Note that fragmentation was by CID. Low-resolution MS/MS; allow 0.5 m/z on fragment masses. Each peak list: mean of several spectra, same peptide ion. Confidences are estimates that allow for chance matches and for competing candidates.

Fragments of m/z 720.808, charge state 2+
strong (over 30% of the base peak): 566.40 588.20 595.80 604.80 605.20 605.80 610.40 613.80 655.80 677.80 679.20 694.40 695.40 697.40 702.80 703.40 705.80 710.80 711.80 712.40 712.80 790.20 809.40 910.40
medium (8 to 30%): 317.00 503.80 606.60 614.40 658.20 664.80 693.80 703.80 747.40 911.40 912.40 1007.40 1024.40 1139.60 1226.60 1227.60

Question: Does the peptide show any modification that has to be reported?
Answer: Modifications to report: none.

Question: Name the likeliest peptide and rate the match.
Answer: LTSDNTDQEMMR
Chance of being right: 0.99

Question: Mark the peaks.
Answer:
* 711.80 = precursor-H2O++
* 910.40 = y(7)
* 694.40 = y(5)
* 809.40 = y(6)
* 566.40 = y(4)
* 613.80 = y(10)++
* 747.40 = b(7)
* 1139.60 = y(9)
* 503.80 = y(8)-H2O++
* 911.40 = y(7) isotope
* 1226.60 = y(10)
* 1007.40 = y(8)-NH3
* 614.40 = b(6)-H2O
* 1024.40 = y(8)

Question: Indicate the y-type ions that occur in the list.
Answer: y4, y5, y6, y7, y8, y9 and y10.

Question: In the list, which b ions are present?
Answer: b7.